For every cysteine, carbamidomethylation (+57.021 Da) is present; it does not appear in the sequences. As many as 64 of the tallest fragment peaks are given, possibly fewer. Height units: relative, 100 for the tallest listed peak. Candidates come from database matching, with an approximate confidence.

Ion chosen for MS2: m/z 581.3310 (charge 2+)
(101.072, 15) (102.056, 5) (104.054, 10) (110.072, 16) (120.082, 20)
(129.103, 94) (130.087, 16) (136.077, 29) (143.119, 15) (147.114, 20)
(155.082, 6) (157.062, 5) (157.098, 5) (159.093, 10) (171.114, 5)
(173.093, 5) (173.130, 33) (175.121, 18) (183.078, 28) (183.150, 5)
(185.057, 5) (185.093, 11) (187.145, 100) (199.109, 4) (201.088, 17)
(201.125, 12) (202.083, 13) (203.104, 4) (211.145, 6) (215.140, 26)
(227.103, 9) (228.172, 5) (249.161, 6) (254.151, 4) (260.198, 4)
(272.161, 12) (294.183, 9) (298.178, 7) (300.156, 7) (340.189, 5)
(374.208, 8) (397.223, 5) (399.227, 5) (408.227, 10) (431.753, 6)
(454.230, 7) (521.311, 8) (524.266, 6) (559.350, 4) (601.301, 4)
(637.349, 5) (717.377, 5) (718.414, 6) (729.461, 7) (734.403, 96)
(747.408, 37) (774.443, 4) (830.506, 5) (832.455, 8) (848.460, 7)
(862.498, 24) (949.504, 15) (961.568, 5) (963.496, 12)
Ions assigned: y1 +R 175.121, y3 +WY 524.266, y4 +L 637.349, y5 +P 734.403, y6 +K 862.498, y6(2+) 431.753, y7 +V 961.568, b2 +(ac)-SA 201.088, b3 +V 300.156, y5-NH3 717.377, b2-H2O 183.078, b5-H2O(2+) 254.151, a1 102.056, a2 173.093, a3 272.161, internal PLW 397.223, immonium Y 136.077, immonium W 159.093
Rank 1: (ac)-SAVKPLWYR
ID confidence: very likely, 90%
Mods: acetylation on the N-terminus; Theoretical neutral mass: 1160.6342 Da; Intensity explained: 31%; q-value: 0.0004; From protein: Assembly factor CBP4 (CBP4, Q59QC6); Residues: 2-10; Precursor neutral mass: 1160.647 Da
Likely co-fragmented peptide: TLTTPELNFK [z=2] - y1 147.114, b2 215.140, y2 294.183, y3 408.227, y4 521.311, y6 747.408, y7 848.460, y8 949.504

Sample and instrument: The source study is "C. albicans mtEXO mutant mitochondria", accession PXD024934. organism=Candida albicans. Recorded for this sample: material: isolated mitochondria; extract: FASP trypsin digest. Enzyme: trypsin. Note that the data were acquired on LTQ Orbitrap Elite with HCD fragmentation.